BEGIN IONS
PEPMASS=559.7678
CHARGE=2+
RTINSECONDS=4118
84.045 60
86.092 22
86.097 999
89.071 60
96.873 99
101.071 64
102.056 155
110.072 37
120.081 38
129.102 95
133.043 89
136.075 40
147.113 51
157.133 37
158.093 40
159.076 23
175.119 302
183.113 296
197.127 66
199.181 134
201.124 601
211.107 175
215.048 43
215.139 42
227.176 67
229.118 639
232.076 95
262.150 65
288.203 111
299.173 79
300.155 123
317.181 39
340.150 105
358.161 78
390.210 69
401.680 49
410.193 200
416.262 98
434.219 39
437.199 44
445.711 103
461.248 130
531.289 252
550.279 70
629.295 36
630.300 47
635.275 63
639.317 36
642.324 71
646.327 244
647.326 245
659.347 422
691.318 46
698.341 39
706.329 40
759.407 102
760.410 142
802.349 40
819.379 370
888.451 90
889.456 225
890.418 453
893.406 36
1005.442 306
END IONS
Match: LDAC(+57.02)QDQIR (confident)
Theoretical neutral mass: 1117.5186 Da | Error: +2.2 ppm | Explained intensity: 63% | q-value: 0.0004 | Residues the ladder does not order: none
Peak identities: 86.097 is imm L/I, 229.118 is b_2, 201.124 is a_2, 890.418 is y_7, 659.347 is y_5, 819.379 is y_6, 1005.442 is y_8, 175.119 is y_1, 531.289 is y_4, 410.193 is y_6 2+, 211.107 is b_2-H2O, 300.155 is b_3, 288.203 is y_2, 445.711 is y_7 2+, 416.262 is y_3, 232.076 is AC(+57.02) internal, 133.043 is imm C(cam), 642.324 is y_5-NH3, 101.071 is imm Q, 84.045 is imm Q-NH3, 401.680 is y_6-NH3 2+, 437.199 is y_7-NH3 2+, 158.093 is y_1-NH3, 802.349 is y_6-NH3

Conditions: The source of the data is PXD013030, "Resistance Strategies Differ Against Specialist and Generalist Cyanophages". Conditions of this sample: organism: Synechococcus; treatment: cyanophage infection. The digest was prepared with trypsin. The fragmentation method was HCD, and the measurements were made on Q Exactive.